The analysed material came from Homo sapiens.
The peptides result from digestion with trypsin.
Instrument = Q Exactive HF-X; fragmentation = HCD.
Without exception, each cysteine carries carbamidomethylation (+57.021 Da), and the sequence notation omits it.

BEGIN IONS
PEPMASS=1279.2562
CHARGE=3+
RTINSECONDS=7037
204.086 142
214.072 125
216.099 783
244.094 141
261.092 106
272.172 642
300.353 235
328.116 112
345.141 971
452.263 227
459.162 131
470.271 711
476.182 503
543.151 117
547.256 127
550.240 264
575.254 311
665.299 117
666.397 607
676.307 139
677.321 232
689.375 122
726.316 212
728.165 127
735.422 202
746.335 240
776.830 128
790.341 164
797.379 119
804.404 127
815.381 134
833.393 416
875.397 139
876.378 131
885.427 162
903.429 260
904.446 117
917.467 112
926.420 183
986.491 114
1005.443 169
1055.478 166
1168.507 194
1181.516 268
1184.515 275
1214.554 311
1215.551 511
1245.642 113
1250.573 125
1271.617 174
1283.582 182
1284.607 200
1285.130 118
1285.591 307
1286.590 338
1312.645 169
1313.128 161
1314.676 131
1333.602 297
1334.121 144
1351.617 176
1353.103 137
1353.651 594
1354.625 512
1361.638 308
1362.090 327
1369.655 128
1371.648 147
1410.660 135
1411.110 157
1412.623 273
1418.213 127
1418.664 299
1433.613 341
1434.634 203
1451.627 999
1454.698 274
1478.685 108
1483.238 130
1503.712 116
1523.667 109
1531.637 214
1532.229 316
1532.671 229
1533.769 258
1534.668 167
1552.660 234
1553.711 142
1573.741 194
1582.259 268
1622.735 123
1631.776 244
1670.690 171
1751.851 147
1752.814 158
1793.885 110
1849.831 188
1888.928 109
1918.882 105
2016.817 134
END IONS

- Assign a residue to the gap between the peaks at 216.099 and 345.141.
  Between the peaks lies a gap of 129.042, matching glutamate (E), for which the residue mass is 129.043.

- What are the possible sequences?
  1. SQEMVTGGILGPGNHLLDS[Phospho]PSLTPGEYGDS[Phospho]PVPTPR - 0.90

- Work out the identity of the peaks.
  272.17 (y2); 470.27 (y4); 666.40 (y6); 833.39 (y7); 1005.44 (y9); 1168.51 (y10); 1451.63 (y13); 726.32 (y13++); 1552.66 (y14); 776.83 (y14++); 1752.81 (y16); 1849.83 (y17); 2016.82 (y18); 1333.60 (y24++); 216.10 (b2); 345.14 (b3); 476.18 (b4); 575.25 (b5); 676.31 (b6); 790.34 (b8); 903.43 (b9); 1478.69 (b15); 452.26 (y4-H2O); 735.42 (y7-H3PO4); 815.38 (y7-H2O); 1353.65 (y13-H3PO4); 1433.61 (y13-H2O); 677.32 (y13-H3PO4++); 1454.70 (y14-H3PO4); 1534.67 (y14-H2O); 1751.85 (y17-H3PO4); 1918.88 (y18-H3PO4); 1284.61 (y24-H3PO4++); 1361.64 (y26-H3PO4++); 1582.26 (y31-H3PO4++); 1622.74 (y31-NH3++); 1631.78 (y32-H3PO4++); 328.12 (b3-NH3); 459.16 (b4-NH3); 885.43 (b9-H2O); 1888.93 (b19-H3PO4); 547.26 (a5); 261.09 (int. EM)